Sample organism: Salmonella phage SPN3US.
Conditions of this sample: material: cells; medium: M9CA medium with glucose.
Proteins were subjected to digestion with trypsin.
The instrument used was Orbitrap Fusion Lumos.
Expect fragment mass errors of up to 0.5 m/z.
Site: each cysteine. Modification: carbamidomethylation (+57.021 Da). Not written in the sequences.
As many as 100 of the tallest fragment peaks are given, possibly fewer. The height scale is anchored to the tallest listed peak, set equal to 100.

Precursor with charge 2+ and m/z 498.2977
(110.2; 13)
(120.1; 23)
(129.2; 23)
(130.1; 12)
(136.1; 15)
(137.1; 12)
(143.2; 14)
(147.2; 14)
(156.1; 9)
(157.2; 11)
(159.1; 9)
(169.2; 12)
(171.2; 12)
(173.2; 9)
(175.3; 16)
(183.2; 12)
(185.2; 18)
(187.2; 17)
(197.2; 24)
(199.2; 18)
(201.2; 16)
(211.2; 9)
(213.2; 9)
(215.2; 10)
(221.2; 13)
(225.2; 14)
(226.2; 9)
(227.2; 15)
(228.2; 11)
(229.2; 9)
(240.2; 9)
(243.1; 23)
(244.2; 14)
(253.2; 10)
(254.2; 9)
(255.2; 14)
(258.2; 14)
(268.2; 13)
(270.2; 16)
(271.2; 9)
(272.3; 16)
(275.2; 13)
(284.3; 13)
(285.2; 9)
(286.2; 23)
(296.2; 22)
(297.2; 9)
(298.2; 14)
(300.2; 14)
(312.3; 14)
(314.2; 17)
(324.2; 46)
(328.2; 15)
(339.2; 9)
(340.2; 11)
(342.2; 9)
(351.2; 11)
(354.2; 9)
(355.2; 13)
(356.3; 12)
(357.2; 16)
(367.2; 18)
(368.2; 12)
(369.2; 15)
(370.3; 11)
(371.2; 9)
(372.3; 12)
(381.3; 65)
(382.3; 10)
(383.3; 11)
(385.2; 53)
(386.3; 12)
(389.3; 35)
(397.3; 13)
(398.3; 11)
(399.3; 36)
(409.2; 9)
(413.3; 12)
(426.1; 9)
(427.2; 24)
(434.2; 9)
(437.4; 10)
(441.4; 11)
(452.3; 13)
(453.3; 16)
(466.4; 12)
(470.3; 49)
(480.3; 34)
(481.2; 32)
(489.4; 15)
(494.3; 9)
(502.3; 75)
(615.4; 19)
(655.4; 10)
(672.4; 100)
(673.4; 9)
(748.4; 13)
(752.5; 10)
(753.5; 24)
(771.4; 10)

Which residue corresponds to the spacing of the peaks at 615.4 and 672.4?
The match is glycine (G): gap 57.0, residue mass 57.0.

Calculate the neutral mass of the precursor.
994.581 Da. Working: subtract the proton mass 1.00728 from the m/z, then multiply by 2.

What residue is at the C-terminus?
That is lysine (K).

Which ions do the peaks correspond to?
147.2 y1 +K, 275.2 y2 +Q, 389.3 y3 +N, 502.3 y4 +L, 615.4 y5 +L, 672.4 y6 +G, 771.4 y7 +V, 225.2 b2 +(pyro)-QL, 324.2 b3 +V, 381.3 b4 +G, 494.3 b5 +L, 129.2 y1-H2O, 258.2 y2-NH3, 197.2 a2, 296.2 a3, 489.4 prec-H2O++, 382.3 b4 iso1, 673.4 y6 iso1

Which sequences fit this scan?
(pyro)-QLVGLLNQK
Reliability: high, 99%

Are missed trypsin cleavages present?
Missed cleavages: none.

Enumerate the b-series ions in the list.
b2, b3, b4 and b5.

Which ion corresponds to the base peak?
You are looking at y6 at m/z 672.4, which corresponds to the last 6 residues (GLLNQK), charge 1+.